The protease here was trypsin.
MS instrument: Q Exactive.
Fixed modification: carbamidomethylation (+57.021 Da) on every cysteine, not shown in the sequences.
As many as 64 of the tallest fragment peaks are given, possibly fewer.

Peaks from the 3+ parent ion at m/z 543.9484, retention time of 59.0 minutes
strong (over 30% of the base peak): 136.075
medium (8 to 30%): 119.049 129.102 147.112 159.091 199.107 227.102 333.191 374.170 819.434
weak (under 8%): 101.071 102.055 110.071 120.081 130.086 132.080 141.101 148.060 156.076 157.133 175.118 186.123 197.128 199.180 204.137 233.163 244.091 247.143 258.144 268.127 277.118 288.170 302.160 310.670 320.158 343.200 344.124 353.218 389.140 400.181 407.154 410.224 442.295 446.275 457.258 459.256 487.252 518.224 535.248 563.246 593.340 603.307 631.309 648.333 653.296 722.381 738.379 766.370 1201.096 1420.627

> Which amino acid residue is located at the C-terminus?
K, that is, lysine.

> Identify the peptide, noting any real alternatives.
1. IKENYYPEFLWK, probability 0.99

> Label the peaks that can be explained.
  136.075 immonium Y
  374.170 int. PEF
  227.102 int. PE
  819.434 y6
  129.102 y1-18
  333.191 y2
  159.091 immonium W
  199.107 int. PE-28
  147.112 y1
  120.081 immonium F
  593.340 y4
  487.252 int. PEFL
  130.086 y1-17
  244.091 int. EN
  446.275 y3
  648.333 b5
  722.381 y5
  277.118 int. EF
  407.154 int. ENY
  631.309 b5-17
  102.055 immonium E
  410.224 y6^2
  535.248 int. KENY
  353.218 b3-18
  258.144 int. KE